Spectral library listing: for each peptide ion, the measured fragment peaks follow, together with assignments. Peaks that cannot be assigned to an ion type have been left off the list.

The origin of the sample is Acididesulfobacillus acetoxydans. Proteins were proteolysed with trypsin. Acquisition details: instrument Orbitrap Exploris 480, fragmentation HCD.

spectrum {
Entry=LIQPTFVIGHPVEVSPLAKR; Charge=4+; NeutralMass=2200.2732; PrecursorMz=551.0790
m/e         norm. int.  label
101.071     462         immonium Q
102.056     107         immonium E
110.072     240         immonium H
120.082     204         immonium F
167.095     57          internal GH-CO
169.135     63          internal PV-CO
171.114     233         internal IG
175.120     141         y1
181.099     105         internal PT-H2O
195.088     168         internal GH
197.130     114         internal PV
199.108     167         internal PT
199.182     999         a2
201.124     80          internal VE-CO
221.130     171         internal TF-CO
227.177     369         b2
229.120     60          internal VE
242.152     91          internal IQ
247.146     67          internal FV
249.124     113         internal TF
292.700     221         y5^2+
308.174     124         internal IGH
326.173     67          internal PVE
328.171     93          internal PTF-H2O
336.215     84          y6^2+
346.180     71          internal PTF
348.196     52          internal TFV
355.238     132         b3
365.894     91          y10^3+
374.254     139         y3
425.243     51          internal PVEV
445.249     69          internal PTFV
468.278     108         y13^3+
501.300     132         y14^3+
548.333     552         y10^2+
584.394     349         y5
616.363     296         y17^3+
616.856     84          y11^2+
645.372     171         y12^2+
671.426     262         y6
701.917     394         y13^2+
751.453     367         y14^2+
770.501     186         y7
824.987     334         y15^2+
825.485     430         y15^2+ M+1
875.509     348         y16^2+
899.534     334         y8
998.617     77          y9
1095.658    742         y10
1289.733    69          y12
}
Conf.: almost certain, 99%

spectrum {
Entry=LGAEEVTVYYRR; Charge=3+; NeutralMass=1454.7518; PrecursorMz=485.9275
m/e         norm. int.  label
101.072     72          internal GA-CO
102.056     35          immonium E
129.066     61          internal GA
136.077     33          immonium Y
143.118     81          a2
153.103     282         b2-H2O
171.114     156         b2
175.121     175         y1
201.126     26          internal VT
242.151     34          b3
387.152     35          internal GAEE
429.239     50          y6^2+
478.772     117         y7^2+
543.295     195         y8^2+
607.814     198         y9^2+
640.318     68          y4-NH3
643.326     758         y10^2+
662.835     52          y11-H2O^2+
671.844     999         y11^2+
840.434     63          y6-NH3
857.455     42          y6
}
Conf.: almost certain, 99%

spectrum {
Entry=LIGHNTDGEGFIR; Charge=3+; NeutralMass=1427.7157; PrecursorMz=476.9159
m/e         norm. int.  label
102.055     200         immonium E
110.072     277         immonium H
120.081     201         immonium F
158.093     27          y1-NH3
159.078     65          internal GE-CO
167.093     166         internal GH-CO
175.120     359         y1
187.073     53          internal GE
195.089     552         internal GH
199.182     676         a2
218.140     27          y3^2+
227.177     111         b2
252.111     87          internal HN
268.157     27          b5^2+
271.179     61          y2-NH3
288.204     210         y2
308.175     143         internal IGH
309.133     136         internal GHN
410.183     61          internal GHNT
422.217     70          internal IGHN
435.272     132         y3
468.187     36          internal HNTD
492.296     999         y4
564.266     111         y10-H2O^2+
564.764     124         y10-NH3^2+
573.270     255         y10^2+
592.775     162         y11-H2O^2+
593.275     203         y11-NH3^2+
601.784     452         y11^2+
649.325     135         y12-H2O^2+
649.822     154         y12-H2O^2+ M+1
658.326     260         y12^2+
678.362     649         y6
791.380     42          b8-NH3
793.387     250         y7
808.398     101         b8
876.430     77          y8-H2O
894.437     266         y8
990.471     138         y9-H2O
991.455     144         y9-NH3
1008.480    590         y9
}
Conf.: almost certain, 99%

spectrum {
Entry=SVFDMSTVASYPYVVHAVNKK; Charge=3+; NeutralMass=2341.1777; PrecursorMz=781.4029
m/e         norm. int.  label
104.053     62          immonium M
110.072     999         immonium H
120.081     476         immonium F
129.103     339         y1-H2O
136.077     207         immonium Y
147.113     168         y1
159.113     532         a2
187.108     285         b2
449.204     114         b4
577.839     214         y10^2+
659.371     78          y11^2+
659.876     98          y11^2+ M+1
696.417     128         y6
702.889     113         y12^2+
738.404     219         y13^2+
787.935     106         y14^2+
795.488     92          y7
838.468     77          y15^2+
947.492     77          y17^2+
1078.549    81          y19^2+
1154.671    469         y10
1475.805    88          y13
}
Conf.: almost certain, 99%